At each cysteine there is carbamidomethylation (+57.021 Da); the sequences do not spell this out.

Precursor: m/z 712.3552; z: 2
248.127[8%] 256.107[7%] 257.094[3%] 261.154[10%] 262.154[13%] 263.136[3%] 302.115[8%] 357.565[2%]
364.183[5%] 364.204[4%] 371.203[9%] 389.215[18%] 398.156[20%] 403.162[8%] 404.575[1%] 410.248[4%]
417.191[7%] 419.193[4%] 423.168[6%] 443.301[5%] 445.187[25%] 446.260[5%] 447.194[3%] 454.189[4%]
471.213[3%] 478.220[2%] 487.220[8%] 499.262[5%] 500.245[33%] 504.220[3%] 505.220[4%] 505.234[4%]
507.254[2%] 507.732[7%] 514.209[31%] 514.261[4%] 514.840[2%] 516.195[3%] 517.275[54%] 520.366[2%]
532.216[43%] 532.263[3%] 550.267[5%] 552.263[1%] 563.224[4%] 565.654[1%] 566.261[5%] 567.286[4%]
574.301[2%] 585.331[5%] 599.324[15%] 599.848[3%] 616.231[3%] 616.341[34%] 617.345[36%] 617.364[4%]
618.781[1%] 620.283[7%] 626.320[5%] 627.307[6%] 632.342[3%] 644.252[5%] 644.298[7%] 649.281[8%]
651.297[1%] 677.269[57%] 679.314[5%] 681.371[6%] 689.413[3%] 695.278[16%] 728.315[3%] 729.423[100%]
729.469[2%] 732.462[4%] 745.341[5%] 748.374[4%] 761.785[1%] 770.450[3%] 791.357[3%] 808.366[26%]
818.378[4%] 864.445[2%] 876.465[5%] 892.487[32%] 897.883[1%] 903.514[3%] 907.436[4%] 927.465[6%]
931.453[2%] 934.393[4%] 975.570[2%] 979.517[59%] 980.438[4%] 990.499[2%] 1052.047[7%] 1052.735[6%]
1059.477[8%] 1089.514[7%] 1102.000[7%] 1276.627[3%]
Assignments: 261.154 (y2), 371.203 (y3-H2O), 389.215 (y3), 417.191 (a3), 445.187 (b3), 499.262 (y4-H2O), 500.245 (y4-NH3), 504.220 (a4), 514.209 (b4-H2O), 517.275 (y4), 532.216 (b4), 550.267 (internal WSYL), 574.301 (y9-H2O^2+), 616.341 (y5), 677.269 (b5-H2O), 695.278 (b5), 729.423 (y6), 808.366 (b6), 892.487 (y7), 907.436 (b7), 979.517 (y8)
Best match: [Gln->pyro-Glu]-QFWSYLVQQNK [almost certain]
Modified residues: cyclisation to pyroglutamate on the N-terminus; Formula: C68H94N16O18; Error: +1.9 ppm; Intensity explained: 59%; Cleavages seen: 7 of 10; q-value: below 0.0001; Protein match: Probable malate:quinone oxidoreductase (mqo, A5FGX2); Position in protein: 95-105; Organism: Flavobacterium johnsoniae; Measured neutral mass: 1422.696 Da; Stretches of unproven order: Q1-W3, N10-K11

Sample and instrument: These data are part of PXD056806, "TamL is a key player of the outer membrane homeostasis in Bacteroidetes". In terms of species, the sample is from Flavobacterium johnsoniae. Sample details: medium: CYE medium. The protease here was trypsin. Mass spectrometer: timsTOF Pro.